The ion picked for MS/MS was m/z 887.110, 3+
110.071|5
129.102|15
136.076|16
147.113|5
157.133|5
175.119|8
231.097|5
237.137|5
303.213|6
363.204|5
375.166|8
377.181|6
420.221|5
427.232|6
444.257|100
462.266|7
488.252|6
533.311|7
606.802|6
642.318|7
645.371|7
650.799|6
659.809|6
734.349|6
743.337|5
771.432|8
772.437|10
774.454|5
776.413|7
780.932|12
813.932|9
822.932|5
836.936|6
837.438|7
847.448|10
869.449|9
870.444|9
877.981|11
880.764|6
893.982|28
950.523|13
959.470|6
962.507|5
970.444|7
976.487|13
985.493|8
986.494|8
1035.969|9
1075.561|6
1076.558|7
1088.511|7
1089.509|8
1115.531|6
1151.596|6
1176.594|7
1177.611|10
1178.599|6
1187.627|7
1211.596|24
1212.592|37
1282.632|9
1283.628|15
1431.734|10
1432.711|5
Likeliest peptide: VNTNGNHVSWAAYTQELGDKDIVK [60%]; alternatively VPAM[Oxidation]QEPILRLSGYEAYNHTPEK [5%]
The fragments do not clearly separate these candidates.
Fragment ions under the best match: y1 147.113, y8 2+ 444.257, y1-H2O 129.102, imm H 110.071, imm Y 136.076

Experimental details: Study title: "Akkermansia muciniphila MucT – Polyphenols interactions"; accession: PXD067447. Source organism: Akkermansia muciniphila ATCC BAA-835. Experimental condition: strain: MucT (ATCC BAA-835); material: cells; medium: basal medium; treatment: vehicle control; time: 21 h. Protease: trypsin. MS2 spectra: HCD, acquired on Orbitrap Exploris 480.